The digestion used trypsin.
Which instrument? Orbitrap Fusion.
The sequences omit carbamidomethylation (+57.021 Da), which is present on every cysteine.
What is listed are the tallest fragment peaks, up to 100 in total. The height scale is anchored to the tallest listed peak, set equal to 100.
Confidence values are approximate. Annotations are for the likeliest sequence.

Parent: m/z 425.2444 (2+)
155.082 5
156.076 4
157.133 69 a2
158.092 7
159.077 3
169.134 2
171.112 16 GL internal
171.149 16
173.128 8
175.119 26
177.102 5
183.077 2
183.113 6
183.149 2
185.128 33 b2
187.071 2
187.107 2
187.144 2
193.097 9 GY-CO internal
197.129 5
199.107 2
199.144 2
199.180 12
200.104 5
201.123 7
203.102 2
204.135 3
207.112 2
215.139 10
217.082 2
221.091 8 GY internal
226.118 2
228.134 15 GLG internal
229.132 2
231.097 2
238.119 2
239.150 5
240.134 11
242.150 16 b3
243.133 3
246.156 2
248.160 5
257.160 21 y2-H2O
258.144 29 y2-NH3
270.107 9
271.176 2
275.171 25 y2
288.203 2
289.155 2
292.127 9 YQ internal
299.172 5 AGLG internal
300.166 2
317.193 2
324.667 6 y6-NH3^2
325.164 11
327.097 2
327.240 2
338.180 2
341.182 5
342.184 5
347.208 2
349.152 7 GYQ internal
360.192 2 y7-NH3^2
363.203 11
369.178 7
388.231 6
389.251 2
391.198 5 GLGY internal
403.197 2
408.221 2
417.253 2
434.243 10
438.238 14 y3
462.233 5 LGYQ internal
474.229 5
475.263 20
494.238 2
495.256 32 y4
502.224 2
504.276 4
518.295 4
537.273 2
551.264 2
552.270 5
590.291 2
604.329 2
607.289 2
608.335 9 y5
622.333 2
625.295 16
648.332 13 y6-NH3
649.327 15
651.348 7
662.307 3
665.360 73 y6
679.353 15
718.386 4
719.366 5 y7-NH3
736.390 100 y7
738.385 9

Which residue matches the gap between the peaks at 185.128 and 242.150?
Observed difference: 57.022. Matching residue: glycine (G). Residue mass: 57.021.

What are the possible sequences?
IAGLGYQK, confident

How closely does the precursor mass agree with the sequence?
Using the theoretical m/z of 425.2451, one obtains an error of -1.6 ppm.

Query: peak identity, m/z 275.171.
m/z: 275.171 | Ion: y2 | Description: the last 2 residues (QK), charge 1+